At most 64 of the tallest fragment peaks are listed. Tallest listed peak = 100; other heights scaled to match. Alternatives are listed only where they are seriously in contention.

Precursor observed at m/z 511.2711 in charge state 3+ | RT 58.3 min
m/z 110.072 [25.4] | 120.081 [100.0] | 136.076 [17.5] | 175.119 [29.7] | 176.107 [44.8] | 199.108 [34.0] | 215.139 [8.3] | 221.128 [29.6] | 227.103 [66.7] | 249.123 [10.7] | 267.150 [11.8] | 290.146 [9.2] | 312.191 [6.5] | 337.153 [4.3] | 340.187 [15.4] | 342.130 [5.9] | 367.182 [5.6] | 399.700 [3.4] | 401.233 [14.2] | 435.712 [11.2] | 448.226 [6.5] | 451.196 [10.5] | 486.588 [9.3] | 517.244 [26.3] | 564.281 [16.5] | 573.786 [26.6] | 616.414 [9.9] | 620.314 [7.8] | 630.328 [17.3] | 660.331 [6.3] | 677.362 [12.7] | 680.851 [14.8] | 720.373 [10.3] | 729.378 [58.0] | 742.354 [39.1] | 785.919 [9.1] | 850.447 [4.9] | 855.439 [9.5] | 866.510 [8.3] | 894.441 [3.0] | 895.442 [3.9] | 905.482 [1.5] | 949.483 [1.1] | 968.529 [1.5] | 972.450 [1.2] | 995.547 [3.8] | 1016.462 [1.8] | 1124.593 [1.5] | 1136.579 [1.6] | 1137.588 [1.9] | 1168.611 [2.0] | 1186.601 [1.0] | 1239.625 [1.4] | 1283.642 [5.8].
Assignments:
337.15	y3 +CSK
451.20	y4 +N
564.28	y5 +I
677.36	y6 +I
905.48	y8 +DI
401.23	b3 +RIM
742.35	b6 +PED
855.44	b7 +I
968.53	b8 +I
660.33	y6-NH3
First choice: RIMPEDIIINCSK (highly likely)
Mods: none
Monoisotopic mass: 1530.7898 Da
Error: +1.1 ppm
Explained intensity: 15%
Bonds covered: 7 of 12
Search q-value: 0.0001
From protein: DNA topoisomerase 1 (Top1, Q04750)
Precursor neutral mass: 1530.791 Da
Likely also present: FFDEESYSLLRK/3 at m/z 511.92, with y5 616.41, y7 866.51, y8 995.55, y9 1124.59, y10 1239.63

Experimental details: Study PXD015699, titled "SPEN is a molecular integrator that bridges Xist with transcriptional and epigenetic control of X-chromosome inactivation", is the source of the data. Species of origin: Mus musculus. Conditions of this sample: material: nuclear extract; extract: GFP-trap immunoprecipitate. Peptides were generated by digestion with trypsin. Acquisition: HCD on Q Exactive HF-X.